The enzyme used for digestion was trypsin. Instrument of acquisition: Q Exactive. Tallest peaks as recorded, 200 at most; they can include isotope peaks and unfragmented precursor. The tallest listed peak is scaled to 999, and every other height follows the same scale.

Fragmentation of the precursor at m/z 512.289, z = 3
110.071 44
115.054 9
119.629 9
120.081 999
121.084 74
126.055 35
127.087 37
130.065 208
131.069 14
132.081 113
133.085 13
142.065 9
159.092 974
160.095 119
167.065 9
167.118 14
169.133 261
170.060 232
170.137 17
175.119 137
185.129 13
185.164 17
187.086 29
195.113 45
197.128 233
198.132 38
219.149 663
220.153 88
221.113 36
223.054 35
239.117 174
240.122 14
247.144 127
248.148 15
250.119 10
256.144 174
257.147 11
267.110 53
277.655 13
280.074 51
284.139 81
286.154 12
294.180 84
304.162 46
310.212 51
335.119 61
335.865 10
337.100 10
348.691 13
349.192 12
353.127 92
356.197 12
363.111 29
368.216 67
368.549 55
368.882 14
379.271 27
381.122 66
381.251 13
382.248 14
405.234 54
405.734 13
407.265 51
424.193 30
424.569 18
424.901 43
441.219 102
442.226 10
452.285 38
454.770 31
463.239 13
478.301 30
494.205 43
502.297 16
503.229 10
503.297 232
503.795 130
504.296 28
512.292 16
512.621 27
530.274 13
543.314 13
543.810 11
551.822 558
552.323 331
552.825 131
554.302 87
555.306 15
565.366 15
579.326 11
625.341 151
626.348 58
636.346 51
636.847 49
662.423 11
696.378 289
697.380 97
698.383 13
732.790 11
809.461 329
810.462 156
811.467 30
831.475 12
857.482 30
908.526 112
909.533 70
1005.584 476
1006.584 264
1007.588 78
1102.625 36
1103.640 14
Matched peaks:
y(1)	175.119
y(2)	304.162
y(3)	441.219
y(3)^2	221.113
y(4)	554.302
y(4)^2	277.655
y(5)	625.341
y(6)	696.378
y(6)^2	348.691
y(7)	809.461
y(7)^2	405.234
y(8)	908.526
y(8)^2	454.770
y(9)	1005.584
y(9)^2	503.297
y(10)	1102.625
y(10)^2	551.822
y(10)^3	368.216
b(2)	247.144
b(4)	530.274
y(2)-18	286.154
y(3)-17	424.193
y(10)-17^2	543.314
y(11)-17^2	636.346
a(2)	219.149
p^3	512.292
PP-28 internal	167.118
PV-28 internal	169.133
IA internal	185.129
PP internal	195.113
PV internal	197.128
WP-28 internal	256.144
HE internal	267.110
WP internal	284.139
PPV internal	294.180
PVI internal	310.212
PVIA internal	381.251
PPVI internal	407.265
PVIAA internal	452.285
PPVIA internal	478.301
PVIAAL internal	565.366
Imm-H	110.071
Imm-F	120.081
Imm-W	159.092
Imm-F isotope	121.084
Imm-W isotope	160.095
PV-28 internal isotope	170.137
PV internal isotope	198.132
a(2) isotope	220.153
b(2) isotope	248.148
WP-28 internal isotope	257.147
y(10)^3 isotope	368.549
y(10)^3 2nd isotope	368.882
y(7)^2 isotope	405.734
y(3) isotope	442.226
y(9)^2 isotope	503.795
y(9)^2 2nd isotope	504.296
p^3 isotope	512.621
y(10)^2 isotope	552.323
y(10)^2 2nd isotope	552.825
y(4) isotope	555.306
y(5) isotope	626.348
y(11)-17^2 isotope	636.847
y(6) isotope	697.380
y(6) 2nd isotope	698.383
y(7) isotope	810.462
y(7) 2nd isotope	811.467
y(8) isotope	909.533
y(9) isotope	1006.584
y(9) 2nd isotope	1007.588
Best match: FVWPPVIAALHER
Certainty: 99%
Modifications: none | Monoisotopic mass: 1533.8456 Da | Explained intensity: 85% | Bonds covered: 11 of 12 | Residues the ladder does not order: F1-V2